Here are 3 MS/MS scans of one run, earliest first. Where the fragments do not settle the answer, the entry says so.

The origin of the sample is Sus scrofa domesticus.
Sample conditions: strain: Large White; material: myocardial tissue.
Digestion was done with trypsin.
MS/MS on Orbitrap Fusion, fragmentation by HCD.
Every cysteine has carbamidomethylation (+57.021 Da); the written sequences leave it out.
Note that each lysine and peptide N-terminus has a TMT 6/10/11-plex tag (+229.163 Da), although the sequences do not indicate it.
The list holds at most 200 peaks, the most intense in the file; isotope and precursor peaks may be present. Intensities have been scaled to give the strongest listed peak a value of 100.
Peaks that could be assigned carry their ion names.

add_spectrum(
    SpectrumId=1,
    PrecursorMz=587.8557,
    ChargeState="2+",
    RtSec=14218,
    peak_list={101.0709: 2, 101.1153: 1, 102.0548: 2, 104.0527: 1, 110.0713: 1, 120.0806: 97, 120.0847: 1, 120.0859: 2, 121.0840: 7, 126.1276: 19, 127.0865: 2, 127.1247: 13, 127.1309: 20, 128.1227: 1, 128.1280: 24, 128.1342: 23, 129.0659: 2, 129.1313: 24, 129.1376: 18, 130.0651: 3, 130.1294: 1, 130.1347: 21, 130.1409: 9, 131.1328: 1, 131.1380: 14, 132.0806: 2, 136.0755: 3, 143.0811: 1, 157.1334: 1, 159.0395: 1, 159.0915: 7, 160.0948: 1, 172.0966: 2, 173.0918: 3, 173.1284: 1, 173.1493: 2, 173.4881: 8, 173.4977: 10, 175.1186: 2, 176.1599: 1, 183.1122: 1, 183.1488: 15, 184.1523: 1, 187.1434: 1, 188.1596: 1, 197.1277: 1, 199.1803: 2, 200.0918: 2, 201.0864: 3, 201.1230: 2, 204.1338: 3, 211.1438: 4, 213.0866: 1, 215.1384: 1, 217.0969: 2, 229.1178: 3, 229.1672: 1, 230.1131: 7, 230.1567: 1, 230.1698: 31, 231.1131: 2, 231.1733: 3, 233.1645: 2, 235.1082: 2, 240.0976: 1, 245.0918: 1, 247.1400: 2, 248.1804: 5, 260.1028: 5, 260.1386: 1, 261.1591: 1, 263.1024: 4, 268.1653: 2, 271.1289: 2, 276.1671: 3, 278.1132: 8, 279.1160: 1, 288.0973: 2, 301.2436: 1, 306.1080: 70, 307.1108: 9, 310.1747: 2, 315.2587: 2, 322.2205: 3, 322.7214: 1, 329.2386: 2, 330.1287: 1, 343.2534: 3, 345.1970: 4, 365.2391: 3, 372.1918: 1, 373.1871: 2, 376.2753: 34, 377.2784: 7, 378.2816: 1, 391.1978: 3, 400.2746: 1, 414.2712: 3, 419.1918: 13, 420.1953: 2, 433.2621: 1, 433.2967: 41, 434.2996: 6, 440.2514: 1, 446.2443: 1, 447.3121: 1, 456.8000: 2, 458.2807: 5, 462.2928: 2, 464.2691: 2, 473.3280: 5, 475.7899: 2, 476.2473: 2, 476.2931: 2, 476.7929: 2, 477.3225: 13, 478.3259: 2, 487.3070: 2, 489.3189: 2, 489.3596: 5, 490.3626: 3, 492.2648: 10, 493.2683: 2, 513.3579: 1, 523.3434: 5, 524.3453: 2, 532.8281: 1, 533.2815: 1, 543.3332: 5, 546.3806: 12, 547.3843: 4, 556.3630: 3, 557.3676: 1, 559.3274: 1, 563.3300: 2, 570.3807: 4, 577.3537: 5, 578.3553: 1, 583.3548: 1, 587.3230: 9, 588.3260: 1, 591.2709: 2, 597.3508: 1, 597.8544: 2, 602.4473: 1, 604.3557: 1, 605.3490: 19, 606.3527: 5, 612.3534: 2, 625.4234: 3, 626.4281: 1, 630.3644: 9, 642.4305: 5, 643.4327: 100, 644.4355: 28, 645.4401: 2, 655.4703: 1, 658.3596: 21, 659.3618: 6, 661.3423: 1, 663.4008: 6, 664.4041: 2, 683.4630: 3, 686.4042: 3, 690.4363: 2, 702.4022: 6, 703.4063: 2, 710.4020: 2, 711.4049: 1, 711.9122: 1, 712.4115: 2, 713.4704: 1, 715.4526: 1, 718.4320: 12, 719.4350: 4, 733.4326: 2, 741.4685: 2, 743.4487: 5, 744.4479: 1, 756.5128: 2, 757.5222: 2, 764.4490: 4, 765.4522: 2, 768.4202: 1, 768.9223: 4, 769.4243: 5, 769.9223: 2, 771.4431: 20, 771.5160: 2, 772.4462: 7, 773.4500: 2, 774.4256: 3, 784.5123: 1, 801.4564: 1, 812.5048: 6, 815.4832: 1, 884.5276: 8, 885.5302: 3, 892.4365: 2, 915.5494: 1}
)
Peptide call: unknown

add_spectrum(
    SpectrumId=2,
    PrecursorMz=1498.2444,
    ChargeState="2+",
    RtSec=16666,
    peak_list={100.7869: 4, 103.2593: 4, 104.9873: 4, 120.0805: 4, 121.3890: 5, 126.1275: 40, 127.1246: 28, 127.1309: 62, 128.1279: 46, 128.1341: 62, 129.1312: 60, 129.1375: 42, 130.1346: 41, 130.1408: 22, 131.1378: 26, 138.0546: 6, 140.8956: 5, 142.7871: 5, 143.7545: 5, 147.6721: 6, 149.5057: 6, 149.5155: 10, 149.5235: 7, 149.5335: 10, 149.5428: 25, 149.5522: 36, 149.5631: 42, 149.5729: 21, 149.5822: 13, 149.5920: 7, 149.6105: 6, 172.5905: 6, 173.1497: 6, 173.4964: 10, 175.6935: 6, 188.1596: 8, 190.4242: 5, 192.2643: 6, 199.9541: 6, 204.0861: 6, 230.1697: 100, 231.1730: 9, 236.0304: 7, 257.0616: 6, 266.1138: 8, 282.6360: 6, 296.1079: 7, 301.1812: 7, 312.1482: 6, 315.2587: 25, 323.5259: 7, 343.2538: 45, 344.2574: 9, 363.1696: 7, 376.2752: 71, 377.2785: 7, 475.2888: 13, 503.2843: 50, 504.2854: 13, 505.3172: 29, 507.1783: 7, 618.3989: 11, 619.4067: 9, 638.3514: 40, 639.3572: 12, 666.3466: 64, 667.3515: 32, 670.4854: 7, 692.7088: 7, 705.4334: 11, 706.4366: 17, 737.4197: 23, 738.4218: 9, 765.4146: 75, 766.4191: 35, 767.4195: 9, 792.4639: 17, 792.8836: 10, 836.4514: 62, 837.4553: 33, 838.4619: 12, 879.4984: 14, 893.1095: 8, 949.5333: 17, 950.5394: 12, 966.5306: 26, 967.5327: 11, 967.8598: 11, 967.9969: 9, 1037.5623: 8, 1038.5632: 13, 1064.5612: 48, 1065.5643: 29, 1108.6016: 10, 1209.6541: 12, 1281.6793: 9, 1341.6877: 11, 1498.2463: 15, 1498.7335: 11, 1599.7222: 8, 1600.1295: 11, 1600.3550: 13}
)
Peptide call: unassigned

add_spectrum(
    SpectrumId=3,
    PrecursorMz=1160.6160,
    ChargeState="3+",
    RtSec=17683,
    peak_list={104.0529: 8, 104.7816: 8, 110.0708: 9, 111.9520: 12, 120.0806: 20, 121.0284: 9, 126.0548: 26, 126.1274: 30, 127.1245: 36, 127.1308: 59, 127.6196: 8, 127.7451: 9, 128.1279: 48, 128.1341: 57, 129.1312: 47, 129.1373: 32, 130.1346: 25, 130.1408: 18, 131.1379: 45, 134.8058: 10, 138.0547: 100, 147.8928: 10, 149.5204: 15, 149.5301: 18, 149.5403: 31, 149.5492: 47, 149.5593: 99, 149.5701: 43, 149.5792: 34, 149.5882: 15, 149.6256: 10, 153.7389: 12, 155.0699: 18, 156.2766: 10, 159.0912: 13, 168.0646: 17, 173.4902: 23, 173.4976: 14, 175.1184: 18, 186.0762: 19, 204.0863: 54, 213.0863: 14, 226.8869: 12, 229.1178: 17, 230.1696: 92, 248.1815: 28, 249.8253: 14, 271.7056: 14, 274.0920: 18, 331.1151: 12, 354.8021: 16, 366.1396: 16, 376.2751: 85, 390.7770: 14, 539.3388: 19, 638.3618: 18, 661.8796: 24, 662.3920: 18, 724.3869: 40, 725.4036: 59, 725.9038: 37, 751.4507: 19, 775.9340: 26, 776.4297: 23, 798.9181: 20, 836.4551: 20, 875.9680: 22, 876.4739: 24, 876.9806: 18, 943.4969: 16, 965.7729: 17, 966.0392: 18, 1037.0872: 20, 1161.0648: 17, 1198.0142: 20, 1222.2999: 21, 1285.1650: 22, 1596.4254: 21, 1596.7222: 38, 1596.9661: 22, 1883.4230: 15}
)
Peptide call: unknown